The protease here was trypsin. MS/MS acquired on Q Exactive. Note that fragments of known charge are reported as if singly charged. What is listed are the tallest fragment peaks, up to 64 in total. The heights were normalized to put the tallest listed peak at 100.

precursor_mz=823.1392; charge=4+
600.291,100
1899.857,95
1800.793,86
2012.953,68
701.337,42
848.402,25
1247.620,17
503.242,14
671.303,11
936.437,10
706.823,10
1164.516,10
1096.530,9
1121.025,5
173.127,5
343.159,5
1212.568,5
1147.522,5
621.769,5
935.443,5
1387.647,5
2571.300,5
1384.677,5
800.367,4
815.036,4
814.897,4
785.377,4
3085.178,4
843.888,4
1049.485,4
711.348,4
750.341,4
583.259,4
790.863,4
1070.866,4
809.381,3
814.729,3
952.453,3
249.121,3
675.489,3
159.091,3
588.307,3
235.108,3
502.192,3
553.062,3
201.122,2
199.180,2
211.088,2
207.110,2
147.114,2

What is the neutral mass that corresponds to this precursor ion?
Computed: 3288.528 Da. Method: (m/z − 1.00728) × 4.

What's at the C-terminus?
It is arginine (R).

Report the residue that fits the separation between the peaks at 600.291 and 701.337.
With a residue mass of 101.048, threonine (T) matches the gap of 101.046.

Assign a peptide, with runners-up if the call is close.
{"SSNLNHYGMTHVASVSDVLLDNSFTPPCQR": "99%"}

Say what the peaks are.
* 600.29 = y_5
* 1899.86 = b_18
* 1800.79 = b_17
* 2012.95 = b_19
* 701.34 = y_6
* 848.40 = y_7
* 503.24 = y_4
* 671.30 = b_12(2+)
* 706.82 = b_13(2+)
* 1164.52 = y_10
* 1121.03 = b_21(2+)
* 343.16 = internal LDN
* 1212.57 = b_23-H2O(2+)
* 621.77 = b_11(2+)
* 935.44 = y_8
* 1387.65 = y_25(2+)
* 1049.49 = y_9
* 750.34 = b_14(2+)
* 583.26 = y_5-NH3
* 790.86 = b_15-H2O(2+)
* 814.73 = b_23(3+)
* 249.12 = internal FT
* 235.11 = internal SF

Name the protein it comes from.
Acetyl-CoA carboxylase 1 (ACACA, Q13085), residues 1203 to 1232.

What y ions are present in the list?
y4, y5, y6, y7, y8, y9, y10 and y25.

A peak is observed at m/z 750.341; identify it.
m/z 750.341 = b_14(2+); the first 14 residues (SSNLNHYGMTHVAS), charge 2+.